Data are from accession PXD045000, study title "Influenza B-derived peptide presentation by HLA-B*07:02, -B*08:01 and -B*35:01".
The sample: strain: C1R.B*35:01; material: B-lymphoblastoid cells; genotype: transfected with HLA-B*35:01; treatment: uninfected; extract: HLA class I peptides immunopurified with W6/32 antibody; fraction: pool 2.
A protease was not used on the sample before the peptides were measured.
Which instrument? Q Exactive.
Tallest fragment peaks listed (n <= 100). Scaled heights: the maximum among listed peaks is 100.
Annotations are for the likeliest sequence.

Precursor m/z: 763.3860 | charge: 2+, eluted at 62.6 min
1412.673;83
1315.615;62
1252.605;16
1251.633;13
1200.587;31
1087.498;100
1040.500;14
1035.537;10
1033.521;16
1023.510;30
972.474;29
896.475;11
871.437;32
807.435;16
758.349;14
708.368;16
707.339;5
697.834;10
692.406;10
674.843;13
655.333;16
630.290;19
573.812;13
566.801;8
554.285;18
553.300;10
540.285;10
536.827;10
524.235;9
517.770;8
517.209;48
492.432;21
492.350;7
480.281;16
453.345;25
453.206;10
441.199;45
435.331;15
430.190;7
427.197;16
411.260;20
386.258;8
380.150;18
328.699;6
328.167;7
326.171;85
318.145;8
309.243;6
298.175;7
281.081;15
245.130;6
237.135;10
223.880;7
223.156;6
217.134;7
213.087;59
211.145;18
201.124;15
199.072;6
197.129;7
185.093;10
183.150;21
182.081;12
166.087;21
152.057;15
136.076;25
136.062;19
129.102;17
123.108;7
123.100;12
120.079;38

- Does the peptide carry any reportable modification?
  Yep: oxidation on M12.

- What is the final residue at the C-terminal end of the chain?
  Residue: aspartate (D).

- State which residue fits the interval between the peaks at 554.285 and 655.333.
  The gap is 101.048, which matches threonine (T), residue mass 101.048.

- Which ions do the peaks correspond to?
  183.150 [a2], 185.093 [int(PD-28)], 211.145 [b2], 213.087 [int(PD)], 237.135 [int(HV)], 281.081 [y2], 298.175 [a3], 326.171 [b3], 380.150 [y3], 441.199 [int(PDID)], 517.209 [y4], 554.285 [b5], 573.812 [b10^2], 630.290 [y5], 655.333 [b6], 697.834 [y12-18^2], 758.349 [y6], 807.435 [y7-64], 871.437 [y7], 896.475 [b8], 972.474 [y8], 1023.510 [y9-64], 1087.498 [y9], 1200.587 [y10], 1315.615 [y11], 1412.673 [y12]

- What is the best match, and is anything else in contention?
  LPDIDTLQIHVM(+15.99)D (0.99)

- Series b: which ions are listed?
  b2, b3, b5, b6, b8 and b10.

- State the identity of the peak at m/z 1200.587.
  At m/z 1200.587 the ion is y10, which denotes the last 10 residues (IDTLQIHVMD), charge 1+.